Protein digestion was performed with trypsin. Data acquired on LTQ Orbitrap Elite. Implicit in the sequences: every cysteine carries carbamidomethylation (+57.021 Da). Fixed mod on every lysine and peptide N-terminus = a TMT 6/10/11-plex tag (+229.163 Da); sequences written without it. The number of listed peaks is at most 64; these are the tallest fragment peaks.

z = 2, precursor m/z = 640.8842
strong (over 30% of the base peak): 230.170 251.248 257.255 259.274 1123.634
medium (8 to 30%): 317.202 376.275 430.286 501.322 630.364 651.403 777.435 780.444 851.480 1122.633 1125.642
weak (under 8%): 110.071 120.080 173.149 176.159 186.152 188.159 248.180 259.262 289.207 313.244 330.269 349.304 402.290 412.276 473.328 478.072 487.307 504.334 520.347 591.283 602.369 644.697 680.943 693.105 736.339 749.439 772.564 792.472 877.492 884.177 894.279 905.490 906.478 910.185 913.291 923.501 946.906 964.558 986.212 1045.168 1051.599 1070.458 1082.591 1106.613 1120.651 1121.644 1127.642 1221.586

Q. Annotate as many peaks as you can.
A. y1 +K (376.275) | y2 +Q (504.334) | y3 +F (651.403) | y4 +E (780.444) | y5 +A (851.480) | y6 +L (964.558) | b1 +S (317.202) | b2 +L (430.286) | b3 +A (501.322) | b4 +E (630.364) | b5 +F (777.435) | b6 +Q (905.490) | y2-NH3 (487.307) | b2-H2O (412.276) | a1 (289.207) | a2 (402.290) | a3 (473.328) | a4 (602.369) | a5 (749.439) | a6 (877.492) | imm F (120.080) | tag ion (230.170)

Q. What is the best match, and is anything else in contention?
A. SLAEFQK
Confidence: 0.99

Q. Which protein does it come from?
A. 26S proteasome regulatory subunit N6 (MGAL_10B067305, A0A8B6CCJ8), residues 294 to 300.

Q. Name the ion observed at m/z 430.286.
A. The peak at m/z 430.286 is b2: the first 2 residues (SL), charge 1+.

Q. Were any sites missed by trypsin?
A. The peptide contains none.

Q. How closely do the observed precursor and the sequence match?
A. -0.3 ppm, based on a calculated m/z of 640.8844.